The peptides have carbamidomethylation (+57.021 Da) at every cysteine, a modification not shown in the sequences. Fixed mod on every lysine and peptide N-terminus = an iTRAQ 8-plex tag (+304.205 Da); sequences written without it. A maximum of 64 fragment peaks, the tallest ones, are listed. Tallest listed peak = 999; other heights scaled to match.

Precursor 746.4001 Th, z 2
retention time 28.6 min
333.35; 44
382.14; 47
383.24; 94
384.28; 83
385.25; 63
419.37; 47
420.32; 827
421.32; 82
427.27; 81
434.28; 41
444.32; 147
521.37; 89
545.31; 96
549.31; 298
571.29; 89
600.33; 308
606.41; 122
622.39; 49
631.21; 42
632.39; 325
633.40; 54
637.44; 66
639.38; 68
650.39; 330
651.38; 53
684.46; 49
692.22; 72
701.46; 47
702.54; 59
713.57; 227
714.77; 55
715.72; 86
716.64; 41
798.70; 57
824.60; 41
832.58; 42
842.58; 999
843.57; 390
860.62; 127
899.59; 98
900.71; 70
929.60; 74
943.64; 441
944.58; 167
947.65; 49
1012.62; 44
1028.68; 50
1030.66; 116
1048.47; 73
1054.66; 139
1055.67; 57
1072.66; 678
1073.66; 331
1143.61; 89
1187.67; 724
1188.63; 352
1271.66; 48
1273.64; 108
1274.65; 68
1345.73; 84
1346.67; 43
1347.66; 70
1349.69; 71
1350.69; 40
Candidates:
1. DETPLSTPTAR (99%)
Modified residues: only the fixed ones
Chemical formula: C56[13C]7H106N17[15N]O23
Precursor error: -1.8 ppm
Intensity explained: 61%
Backbone bonds with an ion: 6 of 10
Observed mass: 1490.786 Da
Order taken from the database: P4-L5, P8-R11
Annotation:
842.58 y8
420.32 b1
1072.66 y10
943.64 y9
843.57 y8 iso1
1073.66 y10 iso1
650.39 b3
632.39 y6
549.31 b2
944.58 y9 iso1
444.32 y4
1054.66 y10-H2O
860.62 b5
1030.66 b7-H2O
545.31 y5
521.37 a2
421.32 b1 iso1
427.27 y4-NH3
929.60 b6-H2O
1048.47 b7
651.38 b3 iso1
947.65 b6
622.39 a3
832.58 a5
824.60 y8-H2O

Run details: The sample was taken from Rattus rattus. Sample conditions: material: INS-1E insulinoma cells; strain: INS-1E. Protease for the digest: trypsin. Mass spectrometer: LTQ Orbitrap Velos. Fragmentation method: CID. Fragment masses are of low resolution, good to about 0.5 m/z.